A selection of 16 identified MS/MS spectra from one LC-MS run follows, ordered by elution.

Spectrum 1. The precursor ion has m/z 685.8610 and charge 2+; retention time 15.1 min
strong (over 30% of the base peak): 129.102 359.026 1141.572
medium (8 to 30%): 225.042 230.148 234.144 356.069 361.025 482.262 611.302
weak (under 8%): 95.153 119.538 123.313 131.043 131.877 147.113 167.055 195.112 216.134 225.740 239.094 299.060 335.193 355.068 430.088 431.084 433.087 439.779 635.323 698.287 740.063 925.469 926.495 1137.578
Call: TKTDSKVEFTSK
P(correct): 0.99
Also possible: none in contention
PTMs: none | Explained intensity: 54% | Backbone bonds with an ion: 6 of 11 | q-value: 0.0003
Peak assignments: 129.102 [y(1)-H2O], 147.113 [y(1)], 216.134 [y(2)-H2O], 230.148 [b(2)], 234.144 [y(2)], 335.193 [y(3)], 482.262 [y(4)], 611.302 [y(5)], 1137.578 [b(10)], 1141.572 [y(10)]

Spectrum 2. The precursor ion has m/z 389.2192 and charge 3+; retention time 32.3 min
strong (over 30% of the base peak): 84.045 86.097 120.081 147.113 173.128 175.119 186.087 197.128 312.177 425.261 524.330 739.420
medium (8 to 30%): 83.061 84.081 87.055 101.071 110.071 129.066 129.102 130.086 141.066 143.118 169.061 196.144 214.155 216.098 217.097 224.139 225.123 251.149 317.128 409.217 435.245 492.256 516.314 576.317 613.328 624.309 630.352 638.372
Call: QLGQTNVLHR
P(correct): 0.99
Also possible: none in contention
PTMs: none | Explained intensity: 58% | Backbone bonds with an ion: 6 of 9 | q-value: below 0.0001
Peak assignments: 84.045 [Imm-Q-NH3], 86.097 [Imm-L/I], 87.055 [Imm-N], 101.071 [a(1)], 110.071 [Imm-H], 175.119 [y(1)], 186.087 [int GQ], 214.155 [a(2)], 216.098 [int TN], 224.139 [b(2)-H2O], 225.123 [b(2)-NH3], 251.149 [int LH], 312.177 [y(2)], 409.217 [b(4)-H2O], 425.261 [y(3)], 524.330 [y(4)], 624.309 [b(6)-H2O], 638.372 [y(5)], 739.420 [y(6)]

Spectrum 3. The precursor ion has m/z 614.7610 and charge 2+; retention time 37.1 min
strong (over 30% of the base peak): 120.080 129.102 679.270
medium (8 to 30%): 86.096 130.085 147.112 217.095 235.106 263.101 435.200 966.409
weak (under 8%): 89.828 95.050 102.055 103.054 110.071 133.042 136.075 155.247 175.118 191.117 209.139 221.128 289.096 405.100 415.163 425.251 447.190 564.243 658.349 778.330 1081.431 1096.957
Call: FDSTVDEC(cam)QK
P(correct): 0.99
Also possible: none in contention
PTMs: carbamidomethylation on C8 | Explained intensity: 75% | Backbone bonds with an ion: 7 of 9 | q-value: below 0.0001
Peak assignments: 102.055 [Imm-E], 120.080 [Imm-F], 129.102 [y(1)-H2O], 130.085 [y(1)-NH3], 133.042 [Imm-C(cam)], 147.112 [y(1)], 235.106 [a(2)], 263.101 [b(2)], 289.096 [int C(cam)Q], 435.200 [y(3)], 564.243 [y(4)], 679.270 [y(5)], 778.330 [y(6)], 966.409 [y(8)], 1081.431 [y(9)]

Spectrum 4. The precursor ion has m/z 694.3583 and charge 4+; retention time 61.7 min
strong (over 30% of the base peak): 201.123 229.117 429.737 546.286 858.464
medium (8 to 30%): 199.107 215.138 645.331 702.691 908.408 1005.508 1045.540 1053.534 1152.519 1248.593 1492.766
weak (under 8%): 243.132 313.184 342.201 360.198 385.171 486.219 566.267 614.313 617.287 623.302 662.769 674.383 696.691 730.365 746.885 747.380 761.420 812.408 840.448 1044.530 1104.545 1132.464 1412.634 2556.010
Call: DIIEPTPSAETKPSYTSVPSKPSGTGK
P(correct): 0.90
Also possible: none in contention
PTMs: none | Explained intensity: 77% | Backbone bonds with an ion: 8 of 26 | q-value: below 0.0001
Peak assignments: 199.107 [int PT], 201.123 [a(2)], 215.138 [int IE-CO], 229.117 [b(2)], 243.132 [int IE], 313.184 [int KPS], 342.201 [b(3)], 385.171 [int PSAE], 429.737 [y(9)++], 486.219 [int PSAET], 546.286 [y(6)], 614.313 [int PSAETK], 674.383 [y(7)], 702.691 [y(21)+++], 746.885 [y(15)++], 747.380 [y(15)++ M+1], 761.420 [y(8)], 840.448 [y(9)-H2O], 858.464 [y(9)], 1044.530 [y(21)-H2O++], 1053.534 [y(21)++], 1492.766 [y(15)]

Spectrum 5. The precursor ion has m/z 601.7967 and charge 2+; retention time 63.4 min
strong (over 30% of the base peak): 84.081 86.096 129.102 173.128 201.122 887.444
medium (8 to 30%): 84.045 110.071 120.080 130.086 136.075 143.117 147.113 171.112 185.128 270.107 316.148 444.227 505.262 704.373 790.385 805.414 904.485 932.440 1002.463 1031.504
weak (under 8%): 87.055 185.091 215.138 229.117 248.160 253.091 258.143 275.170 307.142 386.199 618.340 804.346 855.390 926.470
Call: SIDPGDLTEQK
P(correct): 0.99
Also possible: none in contention
PTMs: none | Explained intensity: 69% | Backbone bonds with an ion: 7 of 10 | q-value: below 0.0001
Peak assignments: 84.045 [Imm-E-H2O], 84.081 [Imm-K-NH3], 86.096 [Imm-L/I], 129.102 [y(1)-H2O], 130.086 [y(1)-NH3], 147.113 [y(1)], 173.128 [a(2)], 201.122 [b(2)], 215.138 [int LT], 229.117 [int ID], 258.143 [y(2)-NH3], 270.107 [int DPG], 275.170 [y(2)], 316.148 [b(3)], 386.199 [y(3)-H2O], 444.227 [y(8)++], 505.262 [y(4)], 618.340 [y(5)], 790.385 [y(7)], 887.444 [y(8)], 1002.463 [y(9)]

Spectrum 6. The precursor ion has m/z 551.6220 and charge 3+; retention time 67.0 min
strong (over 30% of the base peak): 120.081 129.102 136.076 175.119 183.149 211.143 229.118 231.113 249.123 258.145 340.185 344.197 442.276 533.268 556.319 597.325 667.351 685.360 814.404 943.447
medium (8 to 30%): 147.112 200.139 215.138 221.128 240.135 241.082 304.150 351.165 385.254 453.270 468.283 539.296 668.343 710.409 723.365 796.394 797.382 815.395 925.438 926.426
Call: KEPIEIEEENGPIR
P(correct): 0.99
Also possible: none in contention
PTMs: none | Explained intensity: 62% | Backbone bonds with an ion: 10 of 13 | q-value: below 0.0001
Peak assignments: 175.119 [y(1)], 183.149 [int PI-CO], 211.143 [int PI], 240.135 [b(2)-H2O], 258.145 [b(2)], 340.185 [int EPI], 385.254 [y(3)], 442.276 [y(4)], 453.270 [int PIEI], 468.283 [b(4)], 539.296 [y(5)-NH3], 556.319 [y(5)], 597.325 [b(5)], 667.351 [y(6)-H2O], 668.343 [y(6)-NH3], 685.360 [y(6)], 710.409 [b(6)], 796.394 [y(7)-H2O], 797.382 [y(7)-NH3], 814.404 [y(7)], 925.438 [y(8)-H2O], 926.426 [y(8)-NH3], 943.447 [y(8)]

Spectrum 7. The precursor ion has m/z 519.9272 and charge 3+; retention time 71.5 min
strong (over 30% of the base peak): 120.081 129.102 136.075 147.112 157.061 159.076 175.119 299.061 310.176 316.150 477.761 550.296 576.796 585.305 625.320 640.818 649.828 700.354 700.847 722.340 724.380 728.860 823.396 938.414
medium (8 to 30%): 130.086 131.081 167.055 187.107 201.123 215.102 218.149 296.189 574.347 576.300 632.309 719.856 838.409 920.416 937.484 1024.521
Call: TGTEQSSFEFLRR
P(correct): 0.99
Also possible: none in contention
PTMs: none | Explained intensity: 48% | Backbone bonds with an ion: 7 of 12 | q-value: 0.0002
Peak assignments: 120.081 [Imm-F], 131.081 [a(2)], 159.076 [b(2)], 175.119 [y(1)], 296.189 [y(4)++], 477.761 [y(7)++], 574.347 [y(4)-NH3], 576.300 [y(9)-H2O++], 576.796 [y(9)-NH3++], 585.305 [y(9)++], 640.818 [y(10)-H2O++], 649.828 [y(10)++], 700.354 [y(11)++], 719.856 [y(12)-H2O++], 728.860 [y(12)++], 937.484 [y(7)-NH3], 1024.521 [y(8)-NH3]

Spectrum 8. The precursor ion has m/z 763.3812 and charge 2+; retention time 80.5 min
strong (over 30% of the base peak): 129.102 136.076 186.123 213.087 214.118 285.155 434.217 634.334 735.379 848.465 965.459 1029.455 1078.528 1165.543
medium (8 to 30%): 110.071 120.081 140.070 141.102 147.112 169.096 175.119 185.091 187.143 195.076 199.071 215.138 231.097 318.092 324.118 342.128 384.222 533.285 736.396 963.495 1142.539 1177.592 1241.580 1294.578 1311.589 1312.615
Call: NVAVLGTDEGYLM(ox)K
P(correct): 0.90
Also possible: none in contention
PTMs: oxidation on M13 | Explained intensity: 40% | Backbone bonds with an ion: 5 of 13 | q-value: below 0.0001
Peak assignments: 129.102 [y(1)-H2O], 136.076 [Imm-Y], 147.112 [y(1)], 186.123 [a(2)], 214.118 [b(2)], 285.155 [b(3)], 384.222 [b(4)], 965.459 [y(9)-CH4SO], 1029.455 [y(9)], 1142.539 [y(10)]
Probable co-eluting peptide: ETESDDLTTVMQR [z=2] - 175.119 [y(1)], 231.097 [b(2)], 434.217 [y(3)], 533.285 [y(4)], 634.334 [y(5)], 735.379 [y(6)], 848.465 [y(7)], 963.495 [y(8)], 1165.543 [y(10)]

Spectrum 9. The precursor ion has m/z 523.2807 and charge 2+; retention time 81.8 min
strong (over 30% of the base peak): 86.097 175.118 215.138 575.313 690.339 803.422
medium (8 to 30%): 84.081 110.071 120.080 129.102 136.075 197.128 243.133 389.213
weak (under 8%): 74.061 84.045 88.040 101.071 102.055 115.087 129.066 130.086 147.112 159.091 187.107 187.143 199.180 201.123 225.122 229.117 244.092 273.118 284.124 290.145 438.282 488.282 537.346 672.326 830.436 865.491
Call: ELIDSVVDR
P(correct): 0.99
Also possible: none in contention
PTMs: none | Explained intensity: 76% | Backbone bonds with an ion: 7 of 8 | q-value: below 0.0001
Peak assignments: 84.045 [Imm-E-H2O], 86.097 [Imm-L/I], 88.040 [Imm-D], 102.055 [a(1)], 175.118 [y(1)], 187.107 [int SV], 201.123 [int ID-CO], 215.138 [a(2)], 225.122 [b(2)-H2O], 229.117 [int ID], 243.133 [b(2)], 273.118 [y(2)-NH3], 290.145 [y(2)], 389.213 [y(3)], 488.282 [y(4)], 575.313 [y(5)], 672.326 [y(6)-H2O], 690.339 [y(6)], 803.422 [y(7)]

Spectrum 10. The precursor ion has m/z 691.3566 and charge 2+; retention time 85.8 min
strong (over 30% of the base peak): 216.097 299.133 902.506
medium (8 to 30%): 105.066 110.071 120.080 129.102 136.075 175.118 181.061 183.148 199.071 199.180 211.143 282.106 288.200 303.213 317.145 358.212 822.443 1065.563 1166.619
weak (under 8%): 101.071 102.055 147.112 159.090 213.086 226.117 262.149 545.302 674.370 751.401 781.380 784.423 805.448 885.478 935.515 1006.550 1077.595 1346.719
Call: SQTYPLFIQER
P(correct): 0.99
Also possible: none in contention
PTMs: none | Explained intensity: 66% | Backbone bonds with an ion: 6 of 10 | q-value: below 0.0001
Peak assignments: 101.071 [Imm-Q], 102.055 [Imm-E], 120.080 [Imm-F], 136.075 [Imm-Y], 175.118 [y(1)], 183.148 [int PL-CO], 199.071 [b(2)-NH3], 211.143 [int PL], 216.097 [b(2)], 299.133 [b(3)-H2O], 317.145 [b(3)], 358.212 [int PLF], 545.302 [y(4)], 805.448 [y(6)], 885.478 [y(7)-NH3], 902.506 [y(7)], 1065.563 [y(8)], 1166.619 [y(9)]

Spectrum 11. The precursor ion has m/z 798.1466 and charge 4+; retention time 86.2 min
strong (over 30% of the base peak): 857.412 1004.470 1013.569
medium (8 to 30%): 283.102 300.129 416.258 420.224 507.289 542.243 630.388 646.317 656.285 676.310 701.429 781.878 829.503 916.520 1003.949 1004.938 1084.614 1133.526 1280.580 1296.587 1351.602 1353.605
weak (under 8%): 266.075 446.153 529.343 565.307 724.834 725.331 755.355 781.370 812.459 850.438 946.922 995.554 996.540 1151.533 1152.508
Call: AKDHLGIDGEDEAPISEDNVAPSQATIIQR
P(correct): 0.99
Also possible: none in contention
PTMs: none | Explained intensity: 63% | Backbone bonds with an ion: 17 of 29 | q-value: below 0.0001
Peak assignments: 416.258 [y(3)], 446.153 [int SEDN], 507.289 [y(9)++], 529.343 [y(4)], 542.243 [int PISED], 565.307 [b(5)], 630.388 [y(5)], 656.285 [int PISEDN], 676.310 [b(13)++], 701.429 [y(6)], 724.834 [b(14)++], 725.331 [b(14)++ M+1], 781.370 [b(15)++], 781.878 [b(15)++ M+1], 812.459 [y(7)-NH3], 829.503 [y(7)], 850.438 [b(8)], 916.520 [y(8)], 946.922 [b(18)++], 995.554 [y(9)-H2O], 996.540 [y(9)-NH3], 1003.949 [b(19)++], 1013.569 [y(9)], 1084.614 [y(10)], 1133.526 [b(11)-H2O], 1151.533 [b(11)], 1280.580 [b(12)], 1351.602 [b(13)]
Probable co-eluting peptide: NGQYEFPNPEWSK [z=2] - 300.129 [b(3)], 420.224 [y(3)], 646.317 [y(5)], 857.412 [y(7)], 1296.587 [y(10)]

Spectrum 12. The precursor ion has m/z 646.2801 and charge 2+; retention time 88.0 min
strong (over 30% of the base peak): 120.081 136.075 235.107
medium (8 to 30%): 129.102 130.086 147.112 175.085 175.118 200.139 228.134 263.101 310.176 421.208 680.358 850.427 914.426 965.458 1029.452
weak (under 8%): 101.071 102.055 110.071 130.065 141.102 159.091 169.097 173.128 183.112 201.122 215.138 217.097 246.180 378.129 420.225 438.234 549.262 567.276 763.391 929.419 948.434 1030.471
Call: DFDSM(ox)LEQYK
P(correct): 0.99
Also possible: none in contention
PTMs: oxidation on M5 | Explained intensity: 76% | Backbone bonds with an ion: 7 of 9 | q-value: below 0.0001
Peak assignments: 101.071 [Imm-Q], 102.055 [Imm-E], 120.081 [Imm-F], 129.102 [y(1)-H2O], 130.086 [y(1)-NH3], 136.075 [Imm-Y], 147.112 [y(1)], 235.107 [a(2)], 263.101 [b(2)], 310.176 [y(2)], 378.129 [b(3)], 420.225 [y(3)-H2O], 421.208 [y(3)-NH3], 438.234 [y(3)], 549.262 [y(4)-H2O], 567.276 [y(4)], 680.358 [y(5)], 763.391 [y(6)-CH4SO], 850.427 [y(7)-CH4SO], 914.426 [y(7)], 965.458 [y(8)-CH4SO], 1029.452 [y(8)]

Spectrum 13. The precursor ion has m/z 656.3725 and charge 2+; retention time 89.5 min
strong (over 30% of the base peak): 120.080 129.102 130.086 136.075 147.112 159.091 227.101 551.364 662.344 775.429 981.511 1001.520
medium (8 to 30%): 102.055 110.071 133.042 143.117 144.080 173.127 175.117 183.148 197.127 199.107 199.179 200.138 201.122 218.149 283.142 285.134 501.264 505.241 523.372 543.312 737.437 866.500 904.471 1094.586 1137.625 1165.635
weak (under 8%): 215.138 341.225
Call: RLAPIWEDLAK
P(correct): 0.99
Also possible: none in contention
PTMs: none | Explained intensity: 45% | Backbone bonds with an ion: 7 of 10 | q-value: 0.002
Peak assignments: 102.055 [Imm-E], 129.102 [y(1)-H2O], 130.086 [y(1)-NH3], 147.112 [y(1)], 159.091 [Imm-W], 200.138 [y(2)-H2O], 201.122 [y(2)-NH3], 218.149 [y(2)], 341.225 [b(3)], 523.372 [a(5)], 551.364 [b(5)], 737.437 [b(6)], 866.500 [b(7)], 981.511 [b(8)], 1094.586 [b(9)], 1137.625 [y(10)-H2O], 1165.635 [b(10)]

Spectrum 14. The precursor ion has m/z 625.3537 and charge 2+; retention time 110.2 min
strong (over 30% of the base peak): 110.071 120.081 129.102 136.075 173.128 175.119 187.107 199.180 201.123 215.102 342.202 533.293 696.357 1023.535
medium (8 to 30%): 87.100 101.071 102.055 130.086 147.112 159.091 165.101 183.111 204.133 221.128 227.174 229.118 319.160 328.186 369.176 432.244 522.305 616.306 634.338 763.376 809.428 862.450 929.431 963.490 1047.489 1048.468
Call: LIDVIYTLDGK
P(correct): 0.99
Also possible: none in contention
PTMs: none | Explained intensity: 44% | Backbone bonds with an ion: 9 of 10 | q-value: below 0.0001
Peak assignments: 129.102 [y(1)-H2O], 130.086 [y(1)-NH3], 136.075 [Imm-Y], 147.112 [y(1)], 187.107 [y(2)-NH3], 199.180 [a(2)], 204.133 [y(2)], 227.174 [b(2)], 319.160 [y(3)], 328.186 [int IDV], 342.202 [b(3)], 432.244 [y(4)], 533.293 [y(5)], 696.357 [y(6)], 809.428 [y(7)], 1023.535 [y(9)]
Probable co-eluting peptide: VDATVETSLGEK [z=2] - 215.102 [b(2)], 634.338 [y(6)], 763.376 [y(7)], 862.450 [y(8)], 963.490 [y(9)]

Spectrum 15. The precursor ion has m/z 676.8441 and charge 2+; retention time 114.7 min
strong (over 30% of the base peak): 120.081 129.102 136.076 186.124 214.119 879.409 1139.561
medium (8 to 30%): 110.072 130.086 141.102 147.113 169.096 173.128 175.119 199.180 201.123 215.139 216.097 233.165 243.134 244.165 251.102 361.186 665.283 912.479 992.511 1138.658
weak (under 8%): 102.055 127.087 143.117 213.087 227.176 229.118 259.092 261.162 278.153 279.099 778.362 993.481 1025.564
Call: NVFLTLEEEMK
P(correct): 0.99
Also possible: none in contention
PTMs: none | Explained intensity: 61% | Backbone bonds with an ion: 7 of 10 | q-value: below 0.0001
Peak assignments: 102.055 [Imm-E], 120.081 [Imm-F], 129.102 [y(1)-H2O], 130.086 [y(1)-NH3], 147.113 [y(1)], 186.124 [a(2)], 214.119 [b(2)], 215.139 [int LT], 233.165 [int FL-CO], 243.134 [int LE], 259.092 [int EE], 261.162 [int FL], 278.153 [y(2)], 361.186 [b(3)], 665.283 [y(5)], 778.362 [y(6)], 879.409 [y(7)], 992.511 [y(8)], 1139.561 [y(9)]

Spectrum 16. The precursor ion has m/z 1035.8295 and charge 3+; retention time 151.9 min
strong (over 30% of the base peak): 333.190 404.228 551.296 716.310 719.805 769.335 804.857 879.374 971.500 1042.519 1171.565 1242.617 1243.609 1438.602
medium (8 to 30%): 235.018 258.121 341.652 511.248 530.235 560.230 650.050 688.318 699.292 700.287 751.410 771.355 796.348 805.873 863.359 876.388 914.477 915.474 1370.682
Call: WAAC(cam)NIYSTQNEVAAALAEAGYSIFAWK
P(correct): 0.90
Also possible: none in contention
PTMs: carbamidomethylation on C4 | Explained intensity: 65% | Backbone bonds with an ion: 13 of 27 | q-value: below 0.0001
Peak assignments: 258.121 [b(2)], 333.190 [y(2)], 404.228 [y(3)], 551.296 [y(4)], 688.318 [a(6)], 699.292 [b(6)-NH3], 716.310 [b(6)], 751.410 [y(6)], 879.374 [b(7)], 914.477 [y(7)], 971.500 [y(8)], 1042.519 [y(9)], 1171.565 [y(10)], 1242.617 [y(11)], 1243.609 [y(23)-NH3++], 1438.602 [b(12)]

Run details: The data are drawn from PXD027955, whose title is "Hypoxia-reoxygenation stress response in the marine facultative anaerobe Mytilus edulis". The biological source of the sample is Mytilus edulis. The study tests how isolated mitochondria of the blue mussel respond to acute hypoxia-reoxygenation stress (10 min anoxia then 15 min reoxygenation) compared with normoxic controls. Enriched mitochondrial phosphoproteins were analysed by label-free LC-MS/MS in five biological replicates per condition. Sample conditions: material: digestive gland mitochondria; extract: phosphoprotein enrichment; treatment: normoxic control. Cleaved with trypsin. Analysis was carried out on Q Exactive.